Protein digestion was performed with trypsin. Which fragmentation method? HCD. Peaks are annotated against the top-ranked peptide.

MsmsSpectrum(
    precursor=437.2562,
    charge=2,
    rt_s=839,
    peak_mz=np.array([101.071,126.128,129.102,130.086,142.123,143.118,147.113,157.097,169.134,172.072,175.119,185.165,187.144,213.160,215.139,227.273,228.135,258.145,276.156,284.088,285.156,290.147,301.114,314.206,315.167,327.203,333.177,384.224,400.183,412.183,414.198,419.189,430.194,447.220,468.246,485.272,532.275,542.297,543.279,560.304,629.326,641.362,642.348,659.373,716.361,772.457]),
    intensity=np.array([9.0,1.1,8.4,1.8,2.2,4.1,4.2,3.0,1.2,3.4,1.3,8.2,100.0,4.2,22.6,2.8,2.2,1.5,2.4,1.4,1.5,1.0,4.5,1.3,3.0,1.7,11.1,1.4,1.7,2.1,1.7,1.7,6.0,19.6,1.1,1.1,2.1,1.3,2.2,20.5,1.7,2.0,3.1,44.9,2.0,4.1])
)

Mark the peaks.
129.102 y(1)-H2O
130.086 y(1)-NH3
147.113 y(1)
172.072 int. NG
185.165 int. LV-CO
187.144 a(2)
213.160 int. LV
215.139 b(2)
228.135 int. IN
258.145 y(2)-H2O
276.156 y(2)
285.156 int. ING
301.114 int. NGE
314.206 b(3)
315.167 y(3)-H2O
327.203 int. VIN
333.177 y(3)
384.224 int. VING
414.198 int. INGE
430.194 y(4)-NH3
447.220 y(4)
542.297 y(5)-H2O
543.279 y(5)-NH3
560.304 y(5)
641.362 y(6)-H2O
642.348 y(6)-NH3
659.373 y(6)
772.457 y(7)

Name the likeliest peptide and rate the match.
  TLVINGEK (confidence 0.99)

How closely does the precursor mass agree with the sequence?
We calculate m/z 437.2556, so the error is +1.3 ppm.

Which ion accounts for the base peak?
Identity of m/z 187.144: a(2) - the first 2 residues (TL), charge 1+, minus CO.

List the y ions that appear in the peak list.
y1, y2, y3, y4, y5, y6 and y7.

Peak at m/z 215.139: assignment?
m/z 215.139 is identified as b(2), representing the first 2 residues (TL), charge 1+.